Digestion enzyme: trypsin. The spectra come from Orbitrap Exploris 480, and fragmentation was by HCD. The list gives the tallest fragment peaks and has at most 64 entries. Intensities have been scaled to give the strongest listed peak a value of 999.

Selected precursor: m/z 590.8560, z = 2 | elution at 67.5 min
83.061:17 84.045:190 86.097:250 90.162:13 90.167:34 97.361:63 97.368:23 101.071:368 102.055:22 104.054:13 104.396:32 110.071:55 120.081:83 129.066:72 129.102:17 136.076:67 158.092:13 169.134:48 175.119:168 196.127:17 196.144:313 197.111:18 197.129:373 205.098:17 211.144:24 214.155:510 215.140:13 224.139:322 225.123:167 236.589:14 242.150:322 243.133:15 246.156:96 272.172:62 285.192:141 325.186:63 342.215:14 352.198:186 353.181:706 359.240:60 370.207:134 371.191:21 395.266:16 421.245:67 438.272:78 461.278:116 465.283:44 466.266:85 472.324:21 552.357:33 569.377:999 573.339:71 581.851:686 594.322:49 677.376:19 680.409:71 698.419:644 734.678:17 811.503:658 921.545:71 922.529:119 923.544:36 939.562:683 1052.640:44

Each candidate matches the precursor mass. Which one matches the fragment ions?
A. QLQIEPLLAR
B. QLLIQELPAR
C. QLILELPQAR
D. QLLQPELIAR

Answer: A
Matched fragment ions of the b and y series: 12 for A, 5 for B, 5 for C and 8 for D.

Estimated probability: 99%
Assignments: 175.119 y1, 246.156 y2, 359.240 y3, 472.324 y4, 569.377 y5, 285.192 y5++, 698.419 y6, 811.503 y7, 939.562 y8, 1052.640 y9, 242.150 b2, 370.207 b3, 158.092 y1-NH3, 680.409 y6-H2O, 921.545 y8-H2O, 922.529 y8-NH3, 461.278 y8-H2O++, 224.139 b2-H2O, 225.123 b2-NH3, 352.198 b3-H2O, 353.181 b3-NH3, 465.283 b4-H2O, 466.266 b4-NH3, 594.322 b5-H2O, 101.071 a1, 214.155 a2, 342.215 a3, 581.851 precursor-H2O++, 211.144 internal-PL, 215.140 internal-IE-CO, 243.133 internal-IE, 371.191 internal-QIE, 395.266 internal-PLLA, 84.045 Imm-E-H2O, 86.097 Imm-L/I, 102.055 Imm-E